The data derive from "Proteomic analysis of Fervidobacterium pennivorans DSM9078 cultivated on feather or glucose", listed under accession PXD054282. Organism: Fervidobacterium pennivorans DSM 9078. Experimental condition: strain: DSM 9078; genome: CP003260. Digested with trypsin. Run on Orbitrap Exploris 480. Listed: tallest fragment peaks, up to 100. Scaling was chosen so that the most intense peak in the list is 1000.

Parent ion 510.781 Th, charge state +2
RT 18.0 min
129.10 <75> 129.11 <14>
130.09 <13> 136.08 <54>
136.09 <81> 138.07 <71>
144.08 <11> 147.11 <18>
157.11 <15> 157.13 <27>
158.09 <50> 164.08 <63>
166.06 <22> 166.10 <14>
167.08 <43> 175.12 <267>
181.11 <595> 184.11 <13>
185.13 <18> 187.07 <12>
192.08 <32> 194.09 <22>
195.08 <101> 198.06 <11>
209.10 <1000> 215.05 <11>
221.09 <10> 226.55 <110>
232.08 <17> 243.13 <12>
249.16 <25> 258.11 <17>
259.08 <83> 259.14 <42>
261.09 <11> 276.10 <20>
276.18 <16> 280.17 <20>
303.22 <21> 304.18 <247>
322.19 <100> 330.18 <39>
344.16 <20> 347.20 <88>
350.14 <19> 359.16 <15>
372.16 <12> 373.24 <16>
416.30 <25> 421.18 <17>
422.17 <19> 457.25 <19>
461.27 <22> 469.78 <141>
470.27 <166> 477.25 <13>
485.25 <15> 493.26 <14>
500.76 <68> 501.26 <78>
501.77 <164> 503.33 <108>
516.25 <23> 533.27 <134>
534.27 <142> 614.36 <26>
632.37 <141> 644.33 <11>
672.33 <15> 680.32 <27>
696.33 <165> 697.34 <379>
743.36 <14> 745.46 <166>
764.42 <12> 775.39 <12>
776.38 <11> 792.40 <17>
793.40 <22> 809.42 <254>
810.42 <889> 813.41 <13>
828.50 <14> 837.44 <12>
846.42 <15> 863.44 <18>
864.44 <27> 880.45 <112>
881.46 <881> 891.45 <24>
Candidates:
1. QM[+15.9949]IESLKR | very likely, 90%
Mods: oxidation on M2; Calculated monoisotopic mass: 1019.5434 Da; Matched intensity: 14%; Backbone bonds with an ion: 6 of 7; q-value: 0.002; Protein match: Protein translocase subunit yajC (Ferpe_1761, H9UE71); Observed mass: 1019.547 Da
Fragment matches:
imm. R: 129.11
y1-H2O: 157.11
y1-NH3: 158.09
y1: 175.12
b2-NH3: 259.08
b2: 276.10
y2: 303.22
b3-NH3: 372.16
y6++: 373.24
y3: 416.30
precursor-H2O++: 501.77
y4: 503.33
y5-H2O: 614.36
y5: 632.37
y6: 745.46
y7-CH4SO: 828.50
Probably mixed in: HALYGEATR/2 at m/z 509.26, with b2 209.10, b3 322.19, y3 347.20, b4 485.25, y5 533.27, y6 696.33, y7 809.42, y8 880.45